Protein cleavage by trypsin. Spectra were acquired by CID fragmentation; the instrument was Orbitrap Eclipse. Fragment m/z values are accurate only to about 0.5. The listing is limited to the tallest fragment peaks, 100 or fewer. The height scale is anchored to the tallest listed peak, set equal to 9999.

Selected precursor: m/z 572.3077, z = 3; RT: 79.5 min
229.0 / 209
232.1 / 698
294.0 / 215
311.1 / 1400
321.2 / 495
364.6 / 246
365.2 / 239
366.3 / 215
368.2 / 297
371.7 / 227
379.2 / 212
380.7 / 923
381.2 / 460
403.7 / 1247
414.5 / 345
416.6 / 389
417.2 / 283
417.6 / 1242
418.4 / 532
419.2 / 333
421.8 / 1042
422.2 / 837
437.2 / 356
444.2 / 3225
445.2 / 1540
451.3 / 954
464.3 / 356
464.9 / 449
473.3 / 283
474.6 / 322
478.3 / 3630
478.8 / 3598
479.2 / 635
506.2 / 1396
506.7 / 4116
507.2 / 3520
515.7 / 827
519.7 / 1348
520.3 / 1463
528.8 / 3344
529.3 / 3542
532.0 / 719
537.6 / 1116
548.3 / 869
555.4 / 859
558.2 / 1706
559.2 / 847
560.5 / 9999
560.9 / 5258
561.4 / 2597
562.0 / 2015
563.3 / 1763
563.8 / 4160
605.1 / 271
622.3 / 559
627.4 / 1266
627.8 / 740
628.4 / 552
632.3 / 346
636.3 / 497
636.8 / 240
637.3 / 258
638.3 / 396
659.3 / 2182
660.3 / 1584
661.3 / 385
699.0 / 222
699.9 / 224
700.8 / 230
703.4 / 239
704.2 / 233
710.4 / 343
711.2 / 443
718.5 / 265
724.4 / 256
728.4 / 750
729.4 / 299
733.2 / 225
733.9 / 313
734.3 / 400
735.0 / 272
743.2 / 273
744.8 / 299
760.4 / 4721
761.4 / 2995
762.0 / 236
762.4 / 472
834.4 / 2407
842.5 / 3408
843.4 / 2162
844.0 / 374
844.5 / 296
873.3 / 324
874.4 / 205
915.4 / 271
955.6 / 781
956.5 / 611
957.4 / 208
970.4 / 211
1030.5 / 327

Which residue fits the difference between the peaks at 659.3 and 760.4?
It works out to 101.1, which fits threonine (T) (residue mass 101.0).

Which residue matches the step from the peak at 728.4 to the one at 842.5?
The gap comes to 114.1. The residue that fits is asparagine (N), residue mass 114.0.

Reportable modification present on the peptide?
Yes, it is modified: a TMTpro tag on the N-terminus.

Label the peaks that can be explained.
232.1 = y2 +GR | 444.2 = y4 +PD | 558.2 = y5 +N | 659.3 = y6 +T | 760.4 = y7 +T | 380.7 = y7^2 | 873.3 = y8 +I | 418.4 = b1 +(+304.21)-L | 728.4 = b3 +YF | 842.5 = b4 +N | 421.8 = b4^2 | 955.6 = b5 +I | 478.3 = b5^2 | 529.3 = b6^2 +T | 563.3 = b2-H2O | 710.4 = b3-H2O | 627.4 = b8-H2O^2 | 559.2 = y5 iso1 | 729.4 = b3 iso1 | 761.4 = y7 iso1 | 843.4 = b4 iso1 | 874.4 = y8 iso1 | 956.5 = b5 iso1

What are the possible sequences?
(+304.21)-LYFNITTNPDGR (confidence 0.99)

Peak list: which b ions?
b1, b3, b4, b5 and b6.

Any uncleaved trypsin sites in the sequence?
Zero missed sites.

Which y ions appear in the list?
y2, y4, y5, y6, y7 and y8.